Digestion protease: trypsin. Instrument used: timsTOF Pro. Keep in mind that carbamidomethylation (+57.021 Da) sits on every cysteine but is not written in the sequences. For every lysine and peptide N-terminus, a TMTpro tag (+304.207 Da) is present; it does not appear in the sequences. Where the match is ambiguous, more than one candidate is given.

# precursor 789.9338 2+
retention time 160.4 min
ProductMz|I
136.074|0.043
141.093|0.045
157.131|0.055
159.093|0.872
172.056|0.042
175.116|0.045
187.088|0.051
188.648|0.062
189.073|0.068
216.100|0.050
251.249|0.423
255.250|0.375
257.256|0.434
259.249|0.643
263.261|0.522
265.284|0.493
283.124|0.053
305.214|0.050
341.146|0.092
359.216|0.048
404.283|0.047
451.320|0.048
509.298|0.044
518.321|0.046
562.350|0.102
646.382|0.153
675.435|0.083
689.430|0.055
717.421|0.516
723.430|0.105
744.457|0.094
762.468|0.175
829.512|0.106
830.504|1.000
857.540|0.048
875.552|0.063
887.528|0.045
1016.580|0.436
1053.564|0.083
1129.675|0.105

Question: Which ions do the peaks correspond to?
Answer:
404.28 b1
518.32 b2
646.38 b3
717.42 b4
830.50 b5
1016.58 b6
1129.68 b7
689.43 a4
159.09 imm(W)
305.21 tag ion

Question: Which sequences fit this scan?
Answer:
#1 VNQAIWLLCTG 99%

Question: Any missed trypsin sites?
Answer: Missed cleavages: none.